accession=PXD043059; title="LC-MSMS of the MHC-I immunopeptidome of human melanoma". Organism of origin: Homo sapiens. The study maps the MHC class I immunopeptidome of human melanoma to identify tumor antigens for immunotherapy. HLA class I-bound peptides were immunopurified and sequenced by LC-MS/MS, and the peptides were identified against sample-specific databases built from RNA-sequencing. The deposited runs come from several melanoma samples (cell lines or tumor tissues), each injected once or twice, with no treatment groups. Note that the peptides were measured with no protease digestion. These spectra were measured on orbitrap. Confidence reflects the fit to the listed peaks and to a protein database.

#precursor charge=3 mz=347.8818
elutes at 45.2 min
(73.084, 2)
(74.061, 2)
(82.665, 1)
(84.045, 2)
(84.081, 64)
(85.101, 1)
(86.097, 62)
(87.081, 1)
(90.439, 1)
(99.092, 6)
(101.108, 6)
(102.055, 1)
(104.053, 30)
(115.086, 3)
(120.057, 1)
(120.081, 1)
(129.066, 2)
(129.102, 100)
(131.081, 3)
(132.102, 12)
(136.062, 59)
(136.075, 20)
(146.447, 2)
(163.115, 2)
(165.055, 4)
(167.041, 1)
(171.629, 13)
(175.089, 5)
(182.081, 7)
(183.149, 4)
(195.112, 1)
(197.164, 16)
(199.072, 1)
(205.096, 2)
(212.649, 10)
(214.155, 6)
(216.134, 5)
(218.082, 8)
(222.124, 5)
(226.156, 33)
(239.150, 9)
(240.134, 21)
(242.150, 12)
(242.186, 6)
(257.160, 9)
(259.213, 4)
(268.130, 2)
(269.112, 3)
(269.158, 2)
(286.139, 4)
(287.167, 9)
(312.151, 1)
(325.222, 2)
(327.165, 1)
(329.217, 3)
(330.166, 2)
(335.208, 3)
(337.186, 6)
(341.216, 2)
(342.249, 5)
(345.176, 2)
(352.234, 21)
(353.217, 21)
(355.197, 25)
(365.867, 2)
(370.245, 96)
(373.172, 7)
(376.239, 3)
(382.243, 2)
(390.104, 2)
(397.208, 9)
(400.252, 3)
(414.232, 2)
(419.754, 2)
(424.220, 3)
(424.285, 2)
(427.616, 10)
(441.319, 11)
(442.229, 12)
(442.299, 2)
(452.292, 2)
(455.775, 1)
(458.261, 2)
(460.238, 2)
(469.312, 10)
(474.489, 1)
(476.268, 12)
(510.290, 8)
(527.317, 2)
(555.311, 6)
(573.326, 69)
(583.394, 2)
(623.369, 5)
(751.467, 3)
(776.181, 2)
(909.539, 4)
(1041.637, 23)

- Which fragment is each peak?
  132.102 y1, 476.268 y4, 573.326 y5, 287.167 y5^2, 257.160 b2, 370.245 b3, 469.312 b4, 455.775 b8^2, 330.166 y3-18, 458.261 y4-18, 555.311 y5-18, 239.150 b2-18, 240.134 b2-17, 120.081 b2-18^2, 352.234 b3-18, 353.217 b3-17, 452.292 b4-17, 226.156 b4-18^2, 101.108 a1, 342.249 a3, 441.319 a4, 1041.637 prec, 214.155 int(QI-28), 242.150 int(QI), 325.222 int(VPK), 327.165 int(KES-18), 337.186 int(PKE-18), 341.216 int(QIV), 345.176 int(KES), 355.197 int(PKE), 442.229 int(PKES), 84.045 imm E-18, 84.081 imm K-17, 86.097 imm L/I, 102.055 imm E

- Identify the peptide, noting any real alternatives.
  - KQIVPKESL [0.99]

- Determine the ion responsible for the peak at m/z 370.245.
  That's b3 at m/z 370.245, in other words the first 3 residues (KQI), charge 1+.

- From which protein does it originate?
  Cell division cycle protein 27 homolog (CDC27, P30260), residues 730 to 738.

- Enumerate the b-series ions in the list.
  b2, b3, b4 and b8.